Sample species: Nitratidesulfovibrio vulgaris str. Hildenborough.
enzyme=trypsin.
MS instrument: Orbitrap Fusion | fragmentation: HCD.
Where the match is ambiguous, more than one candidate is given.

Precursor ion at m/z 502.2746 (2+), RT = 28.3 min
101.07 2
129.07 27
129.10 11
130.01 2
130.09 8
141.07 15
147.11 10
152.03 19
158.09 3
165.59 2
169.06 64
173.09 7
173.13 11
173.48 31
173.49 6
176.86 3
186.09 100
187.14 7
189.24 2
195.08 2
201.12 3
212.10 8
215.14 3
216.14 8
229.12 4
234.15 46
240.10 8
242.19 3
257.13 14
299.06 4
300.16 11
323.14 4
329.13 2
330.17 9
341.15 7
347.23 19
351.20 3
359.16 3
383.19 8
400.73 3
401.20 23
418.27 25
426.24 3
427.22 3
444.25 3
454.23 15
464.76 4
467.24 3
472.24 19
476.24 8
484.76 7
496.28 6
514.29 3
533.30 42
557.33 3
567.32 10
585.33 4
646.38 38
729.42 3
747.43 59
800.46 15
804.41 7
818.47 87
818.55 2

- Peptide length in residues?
  Length: 10 residues.

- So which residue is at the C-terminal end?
  Lysine, K.

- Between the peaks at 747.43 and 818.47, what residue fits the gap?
  Delta = 71.04; match: alanine (A) (residue mass 71.04).

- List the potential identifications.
  GQATLDAISK, probability 0.99

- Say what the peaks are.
  186.09: b2
818.47: y8
169.06: b2-NH3
747.43: y7
234.15: y2
533.30: y5
646.38: y6
418.27: y4
401.20: ATLD internal
347.23: y3
454.23: b5-NH3
800.46: y8-H2O
257.13: b3
173.13: IS-CO internal
300.16: LDA internal
129.10: y1-H2O
147.11: y1
330.17: TLD internal
216.14: y2-H2O
240.10: b3-NH3
130.09: y1-NH3
341.15: b4-NH3
187.14: TL-CO internal
173.09: AT internal
229.12: LD internal
464.76: y9-H2O++
215.14: TL internal
400.73: y8-H2O++
201.12: IS internal
158.09: a2
729.42: y7-H2O
101.07: Q immonium

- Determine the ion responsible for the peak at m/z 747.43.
  mz=747.43; ion=y7; description=the last 7 residues (TLDAISK), charge 1+

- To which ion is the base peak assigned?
  m/z 186.09 corresponds to b2, i.e. the first 2 residues (GQ), charge 1+.